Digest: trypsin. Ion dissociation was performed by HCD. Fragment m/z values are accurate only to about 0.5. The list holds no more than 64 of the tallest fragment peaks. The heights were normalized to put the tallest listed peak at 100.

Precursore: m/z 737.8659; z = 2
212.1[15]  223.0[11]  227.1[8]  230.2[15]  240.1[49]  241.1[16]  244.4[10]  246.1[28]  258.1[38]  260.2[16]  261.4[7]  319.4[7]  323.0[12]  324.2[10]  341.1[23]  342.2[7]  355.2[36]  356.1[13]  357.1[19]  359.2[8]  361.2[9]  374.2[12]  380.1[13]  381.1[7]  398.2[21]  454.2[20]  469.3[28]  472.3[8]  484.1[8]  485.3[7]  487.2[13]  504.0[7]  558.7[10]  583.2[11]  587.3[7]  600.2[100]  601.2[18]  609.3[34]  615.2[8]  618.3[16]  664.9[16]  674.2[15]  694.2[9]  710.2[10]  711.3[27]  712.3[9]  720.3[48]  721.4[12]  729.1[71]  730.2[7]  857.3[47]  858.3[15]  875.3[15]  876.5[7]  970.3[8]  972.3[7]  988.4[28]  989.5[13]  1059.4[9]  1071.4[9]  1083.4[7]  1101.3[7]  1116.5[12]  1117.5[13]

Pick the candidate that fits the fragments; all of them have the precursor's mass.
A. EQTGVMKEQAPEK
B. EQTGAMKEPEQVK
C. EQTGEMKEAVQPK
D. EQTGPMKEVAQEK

EQTGAMKEPEQVK, listed as B. b and y ion matches: 8 for A, 19 for B, 8 for C and 9 for D.

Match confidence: 0.99
Peak annotations:
y2+ +VK: 246.1
y3+ +Q: 374.2
y5+ +PE: 600.2
y7+ +KE: 857.3
y8+ +M: 988.4
y9+ +A: 1059.4
y10+ +G: 1116.5
y10++: 558.7
y11++ +T: 609.3
b2+ +EQ: 258.1
b3+ +T: 359.2
b5+ +GA: 487.2
b6+ +M: 618.3
b8+ +KE: 875.3
b9+ +P: 972.3
b10+ +E: 1101.3
b11++ +Q: 615.2
y3-NH3+: 357.1
y6-H2O+: 711.3
y8-H2O+: 970.3
b2-H2O+: 240.1
b3-H2O+: 341.1
b4-H2O+: 398.2
b10-H2O+: 1083.4
parent-H2O++: 729.1
y5+ 13C: 601.2
b8+ 13C: 876.5
y8+ 13C: 989.5